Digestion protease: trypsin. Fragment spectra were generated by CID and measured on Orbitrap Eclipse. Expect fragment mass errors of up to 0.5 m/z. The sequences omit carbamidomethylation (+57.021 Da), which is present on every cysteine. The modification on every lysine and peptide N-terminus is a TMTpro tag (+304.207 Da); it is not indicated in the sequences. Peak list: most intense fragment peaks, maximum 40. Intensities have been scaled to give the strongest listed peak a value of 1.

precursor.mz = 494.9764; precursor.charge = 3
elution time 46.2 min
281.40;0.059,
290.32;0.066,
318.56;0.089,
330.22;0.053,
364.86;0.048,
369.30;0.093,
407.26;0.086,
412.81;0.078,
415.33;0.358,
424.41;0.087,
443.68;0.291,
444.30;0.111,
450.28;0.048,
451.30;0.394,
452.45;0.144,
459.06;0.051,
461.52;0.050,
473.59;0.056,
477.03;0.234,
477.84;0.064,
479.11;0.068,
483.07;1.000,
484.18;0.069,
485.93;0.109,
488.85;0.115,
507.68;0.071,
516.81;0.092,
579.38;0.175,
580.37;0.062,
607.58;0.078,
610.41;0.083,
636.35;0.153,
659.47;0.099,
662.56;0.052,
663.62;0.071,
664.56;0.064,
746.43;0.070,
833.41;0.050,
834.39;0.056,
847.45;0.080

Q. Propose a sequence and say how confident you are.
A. LLQSTGQK [very strong, 99%]

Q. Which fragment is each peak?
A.
y2^2 290.32
y4^2 369.30
y5^2 412.81
b5-H2O^2 415.33
b5^2 424.41
b6-H2O^2 443.68
y1 451.30
y1 13C 452.45
y6^2 477.03
b7^2 516.81
y2 579.38
y2 13C 580.37
y3 636.35
b3 659.47
b4 746.43
b5 847.45

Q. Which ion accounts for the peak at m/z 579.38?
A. The ion at m/z 579.38 is y2, corresponding to the last 2 residues (QK), charge 1+.